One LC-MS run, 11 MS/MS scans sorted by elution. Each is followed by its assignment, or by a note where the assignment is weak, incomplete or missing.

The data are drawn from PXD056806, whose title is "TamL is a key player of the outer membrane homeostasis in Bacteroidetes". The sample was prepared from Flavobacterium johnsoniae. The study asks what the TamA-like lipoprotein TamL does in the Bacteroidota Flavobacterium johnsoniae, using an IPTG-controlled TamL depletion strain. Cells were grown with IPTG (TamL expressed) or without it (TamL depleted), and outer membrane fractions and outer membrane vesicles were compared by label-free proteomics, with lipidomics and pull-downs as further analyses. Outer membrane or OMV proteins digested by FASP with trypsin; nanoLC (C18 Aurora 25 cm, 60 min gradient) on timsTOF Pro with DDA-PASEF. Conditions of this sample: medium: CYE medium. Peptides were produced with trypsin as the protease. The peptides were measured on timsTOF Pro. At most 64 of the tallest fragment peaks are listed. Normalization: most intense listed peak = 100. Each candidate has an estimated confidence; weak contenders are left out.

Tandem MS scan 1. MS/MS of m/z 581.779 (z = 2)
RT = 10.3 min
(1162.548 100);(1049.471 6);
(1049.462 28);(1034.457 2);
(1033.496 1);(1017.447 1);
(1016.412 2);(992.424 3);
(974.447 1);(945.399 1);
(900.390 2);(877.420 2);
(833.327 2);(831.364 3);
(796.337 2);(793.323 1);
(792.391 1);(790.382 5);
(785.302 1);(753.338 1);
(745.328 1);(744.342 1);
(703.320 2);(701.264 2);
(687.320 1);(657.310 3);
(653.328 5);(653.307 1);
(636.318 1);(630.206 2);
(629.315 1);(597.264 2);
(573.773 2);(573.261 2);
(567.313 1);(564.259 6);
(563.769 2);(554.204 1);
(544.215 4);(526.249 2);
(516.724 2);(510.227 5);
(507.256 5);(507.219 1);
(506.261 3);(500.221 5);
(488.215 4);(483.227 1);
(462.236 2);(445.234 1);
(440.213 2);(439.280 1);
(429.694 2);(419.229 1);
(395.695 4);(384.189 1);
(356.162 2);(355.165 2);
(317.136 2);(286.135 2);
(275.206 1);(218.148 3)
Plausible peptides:
* IGDSHFSSNAK: firm
Formula: C49H75N15O18
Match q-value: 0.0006
Peak annotations: 218.15: y2 | 419.23: y4 | 506.26: y5 | 653.33: y6 | 790.38: y7 | 395.70: y7 2+ | 877.42: y8 | 992.42: y9 | 1049.46: y10 | 286.14: b3 | 510.23: b5 | 657.31: b6 | 744.34: b7 | 831.36: b8 | 945.40: b9 | 974.45: y9-H2O | 488.22: y9-NH3 2+ | 516.72: y10-NH3 2+ | 355.17: b4-H2O | 500.22: b10-NH3 2+ | 573.26: precursor-NH3 2+ | 1162.55: precursor

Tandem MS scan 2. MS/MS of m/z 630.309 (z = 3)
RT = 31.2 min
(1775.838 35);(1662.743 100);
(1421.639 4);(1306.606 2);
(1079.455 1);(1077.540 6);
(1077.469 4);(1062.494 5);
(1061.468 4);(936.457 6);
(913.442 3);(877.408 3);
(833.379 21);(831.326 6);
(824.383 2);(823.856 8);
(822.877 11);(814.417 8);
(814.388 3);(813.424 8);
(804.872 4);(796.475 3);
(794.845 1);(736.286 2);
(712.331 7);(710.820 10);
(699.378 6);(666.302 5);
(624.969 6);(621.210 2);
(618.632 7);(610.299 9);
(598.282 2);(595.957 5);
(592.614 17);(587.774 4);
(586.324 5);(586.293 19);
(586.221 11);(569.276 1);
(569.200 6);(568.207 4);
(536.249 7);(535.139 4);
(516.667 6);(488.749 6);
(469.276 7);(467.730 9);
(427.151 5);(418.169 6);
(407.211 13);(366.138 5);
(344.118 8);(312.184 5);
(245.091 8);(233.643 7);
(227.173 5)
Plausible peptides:
* LIGGQNNDTYNIEN(-17.03)GRK: fair
Peak annotations: 586.29: y5 | 699.38: y6 | 813.42: y7 | 407.21: y7 2+ | 488.75: y8 2+ | 1077.54: y9 | 1306.61: y11 | 710.82: y12 2+ | 1662.74: y15 | 1775.84: y16 | 592.61: y16 3+ | 227.17: b2 | 469.28: b5 | 913.44: b9 | 569.28: y5-NH3 | 587.77: y10-H2O 2+ | 794.85: y14-NH3 2+ | 822.88: y15-H2O 2+ | 344.12: internal-NND

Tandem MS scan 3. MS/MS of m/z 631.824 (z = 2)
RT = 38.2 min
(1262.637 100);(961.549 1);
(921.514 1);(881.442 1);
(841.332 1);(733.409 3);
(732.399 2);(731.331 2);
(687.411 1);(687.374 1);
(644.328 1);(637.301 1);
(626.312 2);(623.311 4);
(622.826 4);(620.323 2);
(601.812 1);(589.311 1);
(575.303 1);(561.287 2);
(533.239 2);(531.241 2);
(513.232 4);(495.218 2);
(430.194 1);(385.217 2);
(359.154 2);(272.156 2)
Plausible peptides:
* RVEFSITAN(-17.03)DK: tentative
Peak annotations: 359.15: y3 | 430.19: y4 | 531.24: y5 | 644.33: y6 | 385.22: b3 | 732.40: b6 | 513.23: y5-H2O | 626.31: y6-H2O | 622.83: precursor-H2O 2+ | 623.31: precursor-NH3 2+ | 1262.64: precursor

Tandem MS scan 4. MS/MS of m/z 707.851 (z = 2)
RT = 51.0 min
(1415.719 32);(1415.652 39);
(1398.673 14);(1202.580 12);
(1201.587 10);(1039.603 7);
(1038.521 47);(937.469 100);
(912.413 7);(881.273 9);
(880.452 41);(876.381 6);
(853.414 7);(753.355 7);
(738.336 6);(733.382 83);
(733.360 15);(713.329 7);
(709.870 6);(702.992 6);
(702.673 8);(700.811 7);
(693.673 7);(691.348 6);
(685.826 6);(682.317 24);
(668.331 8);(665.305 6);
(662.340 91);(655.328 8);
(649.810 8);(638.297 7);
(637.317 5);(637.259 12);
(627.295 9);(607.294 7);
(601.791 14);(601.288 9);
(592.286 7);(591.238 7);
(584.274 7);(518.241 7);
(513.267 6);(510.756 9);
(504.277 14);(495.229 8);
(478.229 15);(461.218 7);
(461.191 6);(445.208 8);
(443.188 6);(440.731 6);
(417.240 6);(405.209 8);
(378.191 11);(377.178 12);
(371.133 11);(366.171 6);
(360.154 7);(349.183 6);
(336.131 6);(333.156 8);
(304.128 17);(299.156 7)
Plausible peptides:
* VNYTGFAGTSQAAK: firm
Formula: C62H95N17O21
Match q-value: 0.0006
Peak annotations: 417.24: y4 | 504.28: y5 | 662.34: y7 | 733.38: y8 | 880.45: y9 | 440.73: y9 2+ | 937.47: y10 | 1038.52: y11 | 1201.59: y12 | 601.29: y12 2+ | 377.18: b3 | 478.23: b4 | 682.32: b6 | 753.36: b7 | 510.76: y11-H2O 2+ | 592.29: y12-H2O 2+ | 649.81: y13-NH3 2+ | 360.15: b3-NH3 | 349.18: a3 | 333.16: internal-GFAG

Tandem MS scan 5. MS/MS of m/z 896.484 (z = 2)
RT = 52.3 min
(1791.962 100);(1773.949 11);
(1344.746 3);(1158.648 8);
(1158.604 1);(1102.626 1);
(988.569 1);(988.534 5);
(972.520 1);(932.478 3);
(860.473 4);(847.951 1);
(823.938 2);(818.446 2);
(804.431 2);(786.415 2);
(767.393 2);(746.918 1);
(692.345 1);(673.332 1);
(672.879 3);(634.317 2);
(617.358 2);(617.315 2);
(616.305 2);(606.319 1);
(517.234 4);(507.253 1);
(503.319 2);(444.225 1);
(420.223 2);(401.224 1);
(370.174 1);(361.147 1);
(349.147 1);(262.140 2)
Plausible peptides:
* VGSGFSVGLQGSVNKIDK: good
Formula: C78H130N22O26
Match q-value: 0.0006
Peak annotations: 262.14: y2 | 503.32: y4 | 617.36: y5 | 860.47: y8 | 988.53: y9 | 1158.65: y11 | 1344.75: y13 | 672.88: y13 2+ | 818.45: y16 2+ | 634.32: b7 | 804.43: b9 | 932.48: b10 | 517.23: b6-H2O | 616.31: b7-H2O | 673.33: b8-H2O | 786.42: b9-H2O | 1791.96: precursor

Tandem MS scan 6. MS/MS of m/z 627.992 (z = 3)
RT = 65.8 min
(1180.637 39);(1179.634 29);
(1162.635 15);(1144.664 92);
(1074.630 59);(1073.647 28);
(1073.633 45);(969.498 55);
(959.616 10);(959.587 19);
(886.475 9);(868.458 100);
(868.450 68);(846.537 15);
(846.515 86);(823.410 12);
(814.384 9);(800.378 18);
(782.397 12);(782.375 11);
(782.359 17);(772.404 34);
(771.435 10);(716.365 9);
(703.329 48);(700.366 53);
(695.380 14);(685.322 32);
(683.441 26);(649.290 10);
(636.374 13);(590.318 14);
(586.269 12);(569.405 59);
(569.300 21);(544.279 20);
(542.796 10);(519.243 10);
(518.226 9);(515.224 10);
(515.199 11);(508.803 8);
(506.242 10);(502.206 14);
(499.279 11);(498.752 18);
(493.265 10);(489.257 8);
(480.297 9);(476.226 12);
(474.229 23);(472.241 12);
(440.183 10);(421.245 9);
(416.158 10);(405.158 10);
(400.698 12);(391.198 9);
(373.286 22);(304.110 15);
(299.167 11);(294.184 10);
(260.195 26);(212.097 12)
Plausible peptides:
* AQTTSDVPITPAGVYSFK: good
Formula: C85H132N20O28
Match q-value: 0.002
Peak annotations: 294.18: y2 | 544.28: y4 | 700.37: y6 | 868.46: y8 | 969.50: y9 | 1179.63: y11 | 590.32: y11 2+ | 703.33: b7 | 800.38: b8 | 1162.64: y11-NH3 | 782.40: y15-H2O 2+ | 685.32: b7-H2O | 782.38: b8-H2O | 391.20: internal-AGVY | 1180.64: y11 M+1

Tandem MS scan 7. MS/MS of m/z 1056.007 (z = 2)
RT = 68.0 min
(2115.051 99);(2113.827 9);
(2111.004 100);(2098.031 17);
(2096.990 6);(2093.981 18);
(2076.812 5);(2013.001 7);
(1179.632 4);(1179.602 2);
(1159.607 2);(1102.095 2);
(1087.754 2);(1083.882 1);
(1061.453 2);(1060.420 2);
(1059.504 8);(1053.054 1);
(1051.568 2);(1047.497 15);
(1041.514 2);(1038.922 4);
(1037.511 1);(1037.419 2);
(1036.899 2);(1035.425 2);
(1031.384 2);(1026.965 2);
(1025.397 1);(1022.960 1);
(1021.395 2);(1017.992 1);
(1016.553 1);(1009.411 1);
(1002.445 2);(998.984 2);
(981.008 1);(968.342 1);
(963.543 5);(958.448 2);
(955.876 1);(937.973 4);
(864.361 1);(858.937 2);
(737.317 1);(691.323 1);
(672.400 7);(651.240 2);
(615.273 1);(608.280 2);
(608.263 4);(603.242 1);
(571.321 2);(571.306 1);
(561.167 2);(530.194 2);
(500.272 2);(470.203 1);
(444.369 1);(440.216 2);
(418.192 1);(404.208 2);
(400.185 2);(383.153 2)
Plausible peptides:
* LGDNN(+0.98)GFGGEVSYQLGLNQK: tentative
Peak annotations: 672.40: y6 | 963.54: y8 | 400.19: b4 | 1061.45: b11 | 383.15: b4-NH3 | 1047.50: precursor-NH3 2+ | 2111.00: precursor

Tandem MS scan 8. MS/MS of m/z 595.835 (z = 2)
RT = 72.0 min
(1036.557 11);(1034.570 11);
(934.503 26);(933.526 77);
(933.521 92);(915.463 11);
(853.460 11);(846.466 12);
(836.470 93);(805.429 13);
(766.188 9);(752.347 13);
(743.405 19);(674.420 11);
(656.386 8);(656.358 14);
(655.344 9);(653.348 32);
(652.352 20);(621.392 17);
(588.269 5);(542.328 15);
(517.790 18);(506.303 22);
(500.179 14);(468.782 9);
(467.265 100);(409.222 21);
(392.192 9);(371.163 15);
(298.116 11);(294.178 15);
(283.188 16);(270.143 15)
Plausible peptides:
* GVTPALFINMK: firm
Formula: C55H91N13O14S
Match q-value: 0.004
Peak annotations: 392.19: y3 | 652.35: y5 | 836.47: y7 | 933.52: y8 | 467.27: y8 2+ | 1034.57: y9 | 517.79: y9 2+ | 270.14: internal-TPA

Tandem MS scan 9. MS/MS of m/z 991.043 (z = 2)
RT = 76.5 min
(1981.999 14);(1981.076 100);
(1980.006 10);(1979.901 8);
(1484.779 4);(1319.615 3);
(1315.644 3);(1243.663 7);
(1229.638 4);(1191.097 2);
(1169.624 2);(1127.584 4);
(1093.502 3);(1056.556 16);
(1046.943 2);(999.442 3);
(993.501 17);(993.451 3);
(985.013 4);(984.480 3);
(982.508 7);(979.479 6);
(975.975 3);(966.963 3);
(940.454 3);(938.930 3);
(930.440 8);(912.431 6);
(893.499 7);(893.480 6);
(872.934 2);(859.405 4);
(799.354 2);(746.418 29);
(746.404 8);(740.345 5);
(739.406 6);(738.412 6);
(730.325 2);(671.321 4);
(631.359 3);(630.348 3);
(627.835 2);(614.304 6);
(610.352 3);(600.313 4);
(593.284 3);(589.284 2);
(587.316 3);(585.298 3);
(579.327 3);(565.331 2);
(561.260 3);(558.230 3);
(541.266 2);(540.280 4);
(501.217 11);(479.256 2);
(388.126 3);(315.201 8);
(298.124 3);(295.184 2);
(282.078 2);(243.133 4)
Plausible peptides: none found

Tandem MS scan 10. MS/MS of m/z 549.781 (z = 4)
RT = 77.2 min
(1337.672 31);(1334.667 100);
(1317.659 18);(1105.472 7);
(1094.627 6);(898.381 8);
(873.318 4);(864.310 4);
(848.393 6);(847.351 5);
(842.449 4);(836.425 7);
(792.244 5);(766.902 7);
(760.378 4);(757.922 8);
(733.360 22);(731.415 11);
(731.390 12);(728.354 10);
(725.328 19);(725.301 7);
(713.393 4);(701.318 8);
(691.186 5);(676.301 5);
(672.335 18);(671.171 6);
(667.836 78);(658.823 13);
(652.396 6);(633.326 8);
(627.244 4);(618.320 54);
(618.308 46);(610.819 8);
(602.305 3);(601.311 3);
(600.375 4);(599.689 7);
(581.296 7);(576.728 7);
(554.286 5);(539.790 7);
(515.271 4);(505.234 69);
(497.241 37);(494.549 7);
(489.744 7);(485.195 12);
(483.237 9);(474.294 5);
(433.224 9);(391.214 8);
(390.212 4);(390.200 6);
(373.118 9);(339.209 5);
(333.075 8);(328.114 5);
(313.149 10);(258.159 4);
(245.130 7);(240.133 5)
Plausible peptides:
* RLDEVDHQILDMLIDNTR: good
Formula: C92H154N28O32S
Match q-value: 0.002
Peak annotations: 390.21: y3 | 505.23: y4 | 618.32: y5 | 731.42: y6 | 728.35: b6 | 497.24: b8 2+ | 1334.67: b11 | 667.84: b11 2+ | 733.36: b12 2+ | 258.16: y2-H2O | 713.39: y6-H2O | 848.39: b7-NH3 | 601.31: b10-H2O 2+ | 1317.66: b11-NH3 | 658.82: b11-H2O 2+ | 245.13: internal-ML

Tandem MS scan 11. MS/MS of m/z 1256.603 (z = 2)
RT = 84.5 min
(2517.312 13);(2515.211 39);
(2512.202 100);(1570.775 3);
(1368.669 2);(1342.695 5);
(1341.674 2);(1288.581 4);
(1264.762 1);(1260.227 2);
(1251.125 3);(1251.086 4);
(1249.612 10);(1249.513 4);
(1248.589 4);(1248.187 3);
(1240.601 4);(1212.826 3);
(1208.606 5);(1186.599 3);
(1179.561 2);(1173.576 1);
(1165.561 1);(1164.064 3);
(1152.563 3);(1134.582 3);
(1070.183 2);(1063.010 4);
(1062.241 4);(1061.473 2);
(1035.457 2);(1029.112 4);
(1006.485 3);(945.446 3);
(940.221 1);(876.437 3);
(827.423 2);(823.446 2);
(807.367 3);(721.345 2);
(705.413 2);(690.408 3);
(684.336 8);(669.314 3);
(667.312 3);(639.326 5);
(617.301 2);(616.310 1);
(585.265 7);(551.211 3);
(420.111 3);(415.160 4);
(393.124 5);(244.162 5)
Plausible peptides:
* NANN(+0.98)GLVNFDIMGPSFMFNIAPK: fair
* NAN(+0.98)NGLVNFDIMGPSFMFNIAPK: speculative
Too few site-determining ions to place the modification firmly.
Peak annotations, taking the likeliest candidate: 244.16: y2 | 1208.61: y11 | 1164.06: y21 2+ | 415.16: b4 | 585.27: b6 | 684.34: b7 | 945.45: b9 | 1173.58: b11 | 1134.58: y10-NH3 | 667.31: b7-NH3 | 2512.20: precursor